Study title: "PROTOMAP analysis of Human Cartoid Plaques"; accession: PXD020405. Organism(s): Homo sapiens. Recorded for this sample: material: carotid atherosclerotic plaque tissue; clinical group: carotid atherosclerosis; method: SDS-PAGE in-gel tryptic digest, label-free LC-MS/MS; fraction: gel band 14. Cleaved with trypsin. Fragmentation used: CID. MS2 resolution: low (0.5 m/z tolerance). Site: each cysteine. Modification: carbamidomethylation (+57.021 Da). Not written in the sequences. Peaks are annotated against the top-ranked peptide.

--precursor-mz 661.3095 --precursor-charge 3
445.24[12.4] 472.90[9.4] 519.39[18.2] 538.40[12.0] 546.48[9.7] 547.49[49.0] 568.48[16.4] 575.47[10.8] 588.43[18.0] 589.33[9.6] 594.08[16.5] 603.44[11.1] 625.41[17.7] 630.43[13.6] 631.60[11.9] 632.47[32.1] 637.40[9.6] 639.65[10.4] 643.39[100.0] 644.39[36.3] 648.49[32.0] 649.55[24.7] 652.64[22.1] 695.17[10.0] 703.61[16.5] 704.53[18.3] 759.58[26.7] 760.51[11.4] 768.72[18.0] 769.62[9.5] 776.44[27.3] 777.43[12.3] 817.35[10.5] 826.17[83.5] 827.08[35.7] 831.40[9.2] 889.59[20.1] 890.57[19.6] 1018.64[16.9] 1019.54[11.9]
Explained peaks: y4+ (519.39), y5+ +E (648.49), y6+ +Q[Deamidated] (777.43), y11++ (704.53), b10++ (603.44), y5-H2O+ (630.43)
Possible peptides:
- AMKDEEKMELQ[Deamidated]EMQLK	0.30
- AMKDEEKMEIQ[Deamidated]EMQLK	0.30
Neutral mass: 1980.907 Da